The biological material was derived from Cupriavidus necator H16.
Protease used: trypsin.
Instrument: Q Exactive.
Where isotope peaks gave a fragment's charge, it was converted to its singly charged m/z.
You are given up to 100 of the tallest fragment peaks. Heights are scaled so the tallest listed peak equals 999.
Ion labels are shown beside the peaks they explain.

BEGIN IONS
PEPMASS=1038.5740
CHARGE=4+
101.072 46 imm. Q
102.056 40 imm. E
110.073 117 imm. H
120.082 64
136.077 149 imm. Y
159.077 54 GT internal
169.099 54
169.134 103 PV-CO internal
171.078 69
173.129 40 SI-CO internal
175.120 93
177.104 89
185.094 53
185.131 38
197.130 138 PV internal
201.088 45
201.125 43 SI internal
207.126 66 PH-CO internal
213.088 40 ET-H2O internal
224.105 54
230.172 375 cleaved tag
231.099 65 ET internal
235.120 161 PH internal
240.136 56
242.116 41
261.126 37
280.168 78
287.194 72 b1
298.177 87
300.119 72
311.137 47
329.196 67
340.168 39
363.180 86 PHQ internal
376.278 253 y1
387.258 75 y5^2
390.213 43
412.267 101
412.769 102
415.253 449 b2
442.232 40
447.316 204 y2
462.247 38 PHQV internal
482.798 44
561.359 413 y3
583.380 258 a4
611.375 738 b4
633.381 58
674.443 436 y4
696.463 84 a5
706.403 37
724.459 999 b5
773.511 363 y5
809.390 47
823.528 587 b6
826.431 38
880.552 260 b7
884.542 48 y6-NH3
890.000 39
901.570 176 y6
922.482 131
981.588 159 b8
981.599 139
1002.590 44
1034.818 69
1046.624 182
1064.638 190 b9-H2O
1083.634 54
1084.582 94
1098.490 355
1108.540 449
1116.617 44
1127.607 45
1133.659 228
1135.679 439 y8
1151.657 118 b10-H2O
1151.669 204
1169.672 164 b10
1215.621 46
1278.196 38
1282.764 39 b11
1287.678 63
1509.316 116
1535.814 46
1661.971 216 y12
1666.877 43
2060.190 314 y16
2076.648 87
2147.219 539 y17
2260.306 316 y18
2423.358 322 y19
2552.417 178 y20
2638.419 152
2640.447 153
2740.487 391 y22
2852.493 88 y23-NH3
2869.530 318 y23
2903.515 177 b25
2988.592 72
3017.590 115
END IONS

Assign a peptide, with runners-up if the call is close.
(tmt)-GQPVLVGTTSIETSEYLSGLLDREQLPHQVLNAK(tmt)
Assignment confidence: 99%

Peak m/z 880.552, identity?
You are looking at b7 at m/z 880.552, which corresponds to the first 7 residues (GQPVLVG), charge 1+.